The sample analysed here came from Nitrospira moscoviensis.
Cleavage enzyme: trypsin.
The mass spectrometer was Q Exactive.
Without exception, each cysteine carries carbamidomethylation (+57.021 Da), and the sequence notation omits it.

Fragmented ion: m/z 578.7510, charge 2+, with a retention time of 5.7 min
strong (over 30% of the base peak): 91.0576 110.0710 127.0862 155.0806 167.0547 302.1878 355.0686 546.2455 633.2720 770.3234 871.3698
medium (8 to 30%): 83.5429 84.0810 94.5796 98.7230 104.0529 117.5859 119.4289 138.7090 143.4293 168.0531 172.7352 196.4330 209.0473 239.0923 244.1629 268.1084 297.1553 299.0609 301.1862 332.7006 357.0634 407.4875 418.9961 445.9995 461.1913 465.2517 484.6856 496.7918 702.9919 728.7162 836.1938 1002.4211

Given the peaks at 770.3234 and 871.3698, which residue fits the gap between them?
Difference 101.0464, in line with threonine (T) (residue mass 101.0477).

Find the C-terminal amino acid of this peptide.
The residue is arginine (R).

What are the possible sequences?
GPMTHSPCNR, probability 0.99

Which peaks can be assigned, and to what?
633.27: y5, 127.09: a2, 155.08: b2, 546.25: y4, 770.32: y6, 871.37: y7, 110.07: imm H, 268.11: b3-H2O, 104.05: imm M, 1002.42: y8

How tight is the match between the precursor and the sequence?
The theoretical value, m/z 578.7529, yields a relative error of -3.4 ppm.